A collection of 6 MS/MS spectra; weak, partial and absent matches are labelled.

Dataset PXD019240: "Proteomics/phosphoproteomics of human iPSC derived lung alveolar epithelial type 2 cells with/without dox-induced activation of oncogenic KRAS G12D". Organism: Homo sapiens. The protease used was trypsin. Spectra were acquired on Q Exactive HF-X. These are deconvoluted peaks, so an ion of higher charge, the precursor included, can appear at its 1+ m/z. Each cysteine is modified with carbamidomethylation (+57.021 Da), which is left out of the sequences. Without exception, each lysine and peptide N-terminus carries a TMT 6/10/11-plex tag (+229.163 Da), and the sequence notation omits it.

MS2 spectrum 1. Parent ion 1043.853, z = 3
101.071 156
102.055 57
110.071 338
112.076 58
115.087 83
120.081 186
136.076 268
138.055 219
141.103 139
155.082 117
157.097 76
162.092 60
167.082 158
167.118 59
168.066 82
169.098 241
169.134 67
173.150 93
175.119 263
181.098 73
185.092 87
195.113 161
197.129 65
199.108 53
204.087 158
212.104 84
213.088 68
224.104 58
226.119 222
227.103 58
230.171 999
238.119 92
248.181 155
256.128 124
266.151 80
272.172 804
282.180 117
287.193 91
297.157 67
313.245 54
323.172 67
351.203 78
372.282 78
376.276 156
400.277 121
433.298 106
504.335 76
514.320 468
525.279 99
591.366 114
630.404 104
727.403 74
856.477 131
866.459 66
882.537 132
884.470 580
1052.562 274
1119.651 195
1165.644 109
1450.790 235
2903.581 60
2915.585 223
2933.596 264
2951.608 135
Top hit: GLNPDGTPALSTLGGFSPAS[Phospho]KPSS[Phospho]PR
Assignment confidence: less likely
Could also be: GLNPDGTPALSTLGGFS[Phospho]PASKPSS[Phospho]PR, less likely; GLNPDGTPALS[Phospho]TLGGFSPASKPSS[Phospho]PR, less likely; GLNPDGTPALST[Phospho]LGGFSPASKPSS[Phospho]PR, less likely
Neutral mass: 3128.537 Da
Fragment assignments for the first candidate: Imm-F 120.081 | y1 175.119 | whole tag 230.171 | int GTP-H2O 238.119 | int GTP 256.128 | y2 272.172 | int PAL 282.180 | b1 287.193 | a2 372.282 | b2 400.277 | b3 514.320 | y5-H3PO4 525.279 | a7 856.477 | b7-H2O 866.459 | y6-H3PO4 882.537 | b7 884.470 | b9 1052.562 | b10 1165.644

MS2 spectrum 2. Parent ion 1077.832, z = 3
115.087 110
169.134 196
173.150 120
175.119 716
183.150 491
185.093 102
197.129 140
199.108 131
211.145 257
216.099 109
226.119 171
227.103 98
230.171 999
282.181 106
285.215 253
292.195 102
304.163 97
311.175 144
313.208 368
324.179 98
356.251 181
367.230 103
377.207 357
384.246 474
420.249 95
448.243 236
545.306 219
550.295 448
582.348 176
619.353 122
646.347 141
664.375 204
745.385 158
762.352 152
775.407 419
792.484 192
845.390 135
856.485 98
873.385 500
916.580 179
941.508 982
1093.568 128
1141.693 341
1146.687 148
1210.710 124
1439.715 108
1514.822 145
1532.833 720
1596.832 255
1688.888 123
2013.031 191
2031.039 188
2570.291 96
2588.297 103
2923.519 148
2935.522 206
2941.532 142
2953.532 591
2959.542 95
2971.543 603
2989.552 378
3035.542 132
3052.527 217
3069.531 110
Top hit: M[Oxidation]APTPIPTRSPSDSSTAS[Phospho]T[Phospho]PVAEQIER
Assignment confidence: less likely
Could also be: M[Oxidation]APTPIPTRSPSDS[Phospho]STAST[Phospho]PVAEQIER, less likely; M[Oxidation]APTPIPTRSPSDSS[Phospho]TAST[Phospho]PVAEQIER, less likely; M[Oxidation]APTPIPTRSPSDSST[Phospho]AST[Phospho]PVAEQIER, less likely
Neutral mass: 3230.474 Da
Fragment assignments for the first candidate: y1 175.119 | whole tag 230.171 | y2 304.163 | b1 377.207 | b2-CH4SO 384.246 | a2 420.249 | b2 448.243 | b4-CH4SO 582.348 | b4 646.347 | y6 745.385 | b6-CH4SO 792.484 | b6 856.485 | y8 941.508 | b9-CH4SO 1146.687 | b13-CH4SO 1532.833 | b13 1596.832

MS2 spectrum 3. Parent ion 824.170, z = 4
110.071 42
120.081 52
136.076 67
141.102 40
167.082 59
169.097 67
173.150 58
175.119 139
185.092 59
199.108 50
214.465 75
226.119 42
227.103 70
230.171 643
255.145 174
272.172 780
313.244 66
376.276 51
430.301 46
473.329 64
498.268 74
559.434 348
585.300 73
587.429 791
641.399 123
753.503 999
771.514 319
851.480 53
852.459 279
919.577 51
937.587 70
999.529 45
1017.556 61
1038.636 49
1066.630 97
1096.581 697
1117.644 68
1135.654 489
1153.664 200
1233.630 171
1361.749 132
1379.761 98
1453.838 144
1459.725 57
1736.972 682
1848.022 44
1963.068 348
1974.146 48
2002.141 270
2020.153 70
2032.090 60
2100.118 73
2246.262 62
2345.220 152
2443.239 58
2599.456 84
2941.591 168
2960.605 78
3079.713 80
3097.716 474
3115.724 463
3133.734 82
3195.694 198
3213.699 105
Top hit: KPS[Phospho]PSES[Phospho]PEPWKPFPAVSPEPR
Assignment confidence: highly likely
Could also be: n/a
Elemental formula: C137[13C]12H230N31[15N]3O45P2; Neutral mass: 3292.651 Da; Order not shown by the fragments: P2-S3, P4-S7, P8-E9, P10-W11, P15-V17, P19-E20
Fragment assignments: Imm-F 120.081 | int PA-CO 141.102 | int PS-H2O 167.082 | int PA 169.097 | y1 175.119 | int PS 185.092 | int PE-CO 199.108 | int PE 227.103 | whole tag 230.171 | y2-NH3 255.145 | y2 272.172 | y4 498.268 | a1 559.434 | y5 585.300 | b1 587.429 | int PWK 641.399 | b3-H3PO4 753.503 | b3 851.480 | y8 852.459 | b5-H3PO4 937.587 | y9 999.529 | b5-H2O 1017.556 | b6-H3PO4 1066.630 | y10 1096.581 | b7-H3PO4 1233.630 | y11 1453.838 | b9-H3PO4 1459.725 | y13 1736.972 | y15 1963.068 | y16-H3PO4 2032.090 | b12-H3PO4 2100.118 | y19-H3PO4 2345.220

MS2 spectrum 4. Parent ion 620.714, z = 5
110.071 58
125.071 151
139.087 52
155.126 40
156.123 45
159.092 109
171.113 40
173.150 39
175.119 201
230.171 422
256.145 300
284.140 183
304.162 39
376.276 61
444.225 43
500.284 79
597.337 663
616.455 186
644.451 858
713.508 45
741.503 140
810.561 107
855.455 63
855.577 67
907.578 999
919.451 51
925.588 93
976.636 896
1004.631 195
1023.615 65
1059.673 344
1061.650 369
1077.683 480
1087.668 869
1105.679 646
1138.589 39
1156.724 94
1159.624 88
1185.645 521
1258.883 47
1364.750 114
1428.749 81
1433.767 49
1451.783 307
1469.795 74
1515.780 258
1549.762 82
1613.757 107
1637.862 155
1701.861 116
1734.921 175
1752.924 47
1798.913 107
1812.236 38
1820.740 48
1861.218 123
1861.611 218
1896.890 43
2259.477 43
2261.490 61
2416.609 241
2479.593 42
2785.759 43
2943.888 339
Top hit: GKPPSPT[Phospho]PWSGSNM[Oxidation]KS[Phospho]PPVER
Assignment confidence: about even
Could also be: GKPPS[Phospho]PTPWSGSNM[Oxidation]KS[Phospho]PPVER, less likely
Neutral mass: 3098.534 Da
Fragment assignments for the first candidate: Imm-W 159.092 | y1 175.119 | whole tag 230.171 | int PW-CO 256.145 | int PW 284.140 | y2 304.162 | y4 500.284 | y5 597.337 | a2 616.455 | b2 644.451 | a3 713.508 | b3 741.503 | b5-H2O 907.578 | b5 925.588 | b6-H2O 1004.631 | y7-H3PO4 1023.615 | b7-H3PO4 1105.679 | b7-H2O 1185.645 | y11-H3PO4 1428.749 | y12-H3PO4 1515.780 | y12-CH4SO 1549.762 | y12 1613.757 | y13-H3PO4 1701.861 | y14-H3PO4 1798.913 | y14 1896.890

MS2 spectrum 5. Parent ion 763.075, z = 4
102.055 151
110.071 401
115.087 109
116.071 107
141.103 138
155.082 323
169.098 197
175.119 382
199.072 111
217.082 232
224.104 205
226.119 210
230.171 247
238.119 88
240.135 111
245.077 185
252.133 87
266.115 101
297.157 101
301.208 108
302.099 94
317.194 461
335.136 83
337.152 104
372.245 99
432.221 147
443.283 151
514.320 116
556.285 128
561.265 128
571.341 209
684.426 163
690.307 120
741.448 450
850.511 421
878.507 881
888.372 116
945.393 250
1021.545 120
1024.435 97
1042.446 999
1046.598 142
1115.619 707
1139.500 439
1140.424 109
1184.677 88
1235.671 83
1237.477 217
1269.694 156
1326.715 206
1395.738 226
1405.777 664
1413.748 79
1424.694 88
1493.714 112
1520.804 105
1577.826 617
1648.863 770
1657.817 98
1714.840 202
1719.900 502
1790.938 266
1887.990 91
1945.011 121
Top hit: AAAAGLGHPAS[Phospho]PGGSEDGPPGS[Phospho]EEEDAAR
Assignment confidence: highly likely
Could also be: n/a
Elemental formula: C116[13C]4H188N35[15N]O53P2; Neutral mass: 3048.271 Da; Order not shown by the fragments: P9-A10, S11-G14, S15-G18, P20-E23
Fragment assignments: Imm-E 102.055 | Imm-H 110.071 | int PA-CO 141.103 | int PG 155.082 | int PA 169.098 | y1 175.119 | int SE-H2O 199.072 | int SE 217.082 | whole tag 230.171 | int ED 245.077 | int GPP 252.133 | b1 301.208 | int EDG 302.099 | y3 317.194 | b2 372.245 | y4 432.221 | b3 443.283 | b4 514.320 | y5 561.265 | b5 571.341 | b6 684.426 | y6 690.307 | b7 741.448 | a8 850.511 | b8 878.507 | y8-H3PO4 888.372 | y9-H3PO4 945.393 | y10-H3PO4 1042.446 | b10 1046.598 | b11-H3PO4 1115.619 | y11-H3PO4 1139.500 | y10 1140.424 | y11 1237.477 | b13-H3PO4 1269.694 | b14-H3PO4 1326.715 | b15-H3PO4 1413.748 | b14 1424.694 | b15-H2O 1493.714 | b17-H3PO4 1657.817 | b18-H3PO4 1714.840

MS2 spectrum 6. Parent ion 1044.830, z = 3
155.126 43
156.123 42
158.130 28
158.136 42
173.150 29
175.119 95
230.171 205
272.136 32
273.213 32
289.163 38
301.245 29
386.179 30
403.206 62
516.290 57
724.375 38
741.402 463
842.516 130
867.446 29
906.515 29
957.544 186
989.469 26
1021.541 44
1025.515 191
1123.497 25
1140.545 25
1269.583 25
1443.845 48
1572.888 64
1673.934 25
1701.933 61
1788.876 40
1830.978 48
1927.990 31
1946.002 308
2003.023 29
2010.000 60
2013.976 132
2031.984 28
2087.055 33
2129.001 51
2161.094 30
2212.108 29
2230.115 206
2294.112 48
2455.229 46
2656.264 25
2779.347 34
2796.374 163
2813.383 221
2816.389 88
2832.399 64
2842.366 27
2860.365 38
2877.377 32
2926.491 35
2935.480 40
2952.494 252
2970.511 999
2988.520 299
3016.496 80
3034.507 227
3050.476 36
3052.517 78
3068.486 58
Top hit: GM[Oxidation]KDDKEEEEDGTGS[Phospho]PQLNNR
Assignment confidence: almost certain
Could also be: n/a
Elemental formula: C116[13C]12H210N32[15N]3O51PS; Neutral mass: 3131.468 Da; Order not shown by the fragments: G1-D4, K6-D11, G12-S15, P16-Q17
Fragment assignments: y1 175.119 | whole tag 230.171 | y2-NH3 272.136 | y2 289.163 | y3-NH3 386.179 | y3 403.206 | y4 516.290 | y6-NH3 724.375 | y6 741.402 | b4-CH4SO 842.516 | y8-H3PO4 867.446 | b4 906.515 | b5-CH4SO 957.544 | b5 1021.541 | y10-H3PO4 1025.515 | y10 1123.497 | y11-H3PO4 1140.545 | y12-H3PO4 1269.583 | b7-CH4SO 1443.845 | b8-CH4SO 1572.888 | b9-CH4SO 1701.933 | b10-CH4SO 1830.978 | b11-CH4SO 1946.002 | b12-CH4SO 2003.023 | b11 2010.000 | y16-H3PO4 2013.976 | y17-H3PO4 2129.001 | b14-CH4SO 2161.094 | b15-H3PO4 2294.112